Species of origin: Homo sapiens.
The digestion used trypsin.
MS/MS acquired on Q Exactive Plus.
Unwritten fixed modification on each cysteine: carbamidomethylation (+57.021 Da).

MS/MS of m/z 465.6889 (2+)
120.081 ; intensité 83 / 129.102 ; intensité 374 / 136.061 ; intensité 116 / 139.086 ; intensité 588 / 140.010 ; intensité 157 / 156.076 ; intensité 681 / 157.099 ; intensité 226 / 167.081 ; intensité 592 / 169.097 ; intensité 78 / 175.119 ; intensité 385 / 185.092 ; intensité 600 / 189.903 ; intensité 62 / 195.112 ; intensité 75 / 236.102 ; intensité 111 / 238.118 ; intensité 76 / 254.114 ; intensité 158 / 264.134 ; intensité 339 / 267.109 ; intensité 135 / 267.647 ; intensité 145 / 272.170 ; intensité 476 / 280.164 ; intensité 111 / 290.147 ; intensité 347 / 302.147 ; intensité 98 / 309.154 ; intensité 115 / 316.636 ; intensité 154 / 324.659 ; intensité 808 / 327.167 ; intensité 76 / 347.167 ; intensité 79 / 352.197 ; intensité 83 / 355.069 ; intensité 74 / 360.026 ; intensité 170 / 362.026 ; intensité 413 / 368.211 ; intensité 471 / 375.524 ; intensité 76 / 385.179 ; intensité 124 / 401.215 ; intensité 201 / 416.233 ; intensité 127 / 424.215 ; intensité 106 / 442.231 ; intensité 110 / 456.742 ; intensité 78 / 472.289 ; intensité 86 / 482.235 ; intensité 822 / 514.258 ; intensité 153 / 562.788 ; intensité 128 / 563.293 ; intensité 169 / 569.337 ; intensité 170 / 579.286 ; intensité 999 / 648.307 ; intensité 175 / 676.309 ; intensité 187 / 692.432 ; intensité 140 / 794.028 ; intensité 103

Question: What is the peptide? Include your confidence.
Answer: SPS[+79.9663]PPTQH
Est. probability: 98%

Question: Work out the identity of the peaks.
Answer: 156.076 is y1+, 157.099 is a2+, 167.081 is b2-H2O+, 185.092 is b2+, 195.112 is internal PP, 254.114 is b3-H3PO4+, 267.109 is y2-NH3+, 290.147 is y5++, 309.154 is internal PTQ-H2O, 324.659 is y6-H3PO4++, 327.167 is internal PTQ, 385.179 is y3+, 424.215 is internal PPTQ, 482.235 is y4+, 579.286 is y5+, 648.307 is y6-H3PO4+

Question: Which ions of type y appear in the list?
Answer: y1, y3, y4 and y5.

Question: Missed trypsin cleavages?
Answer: Count: 0.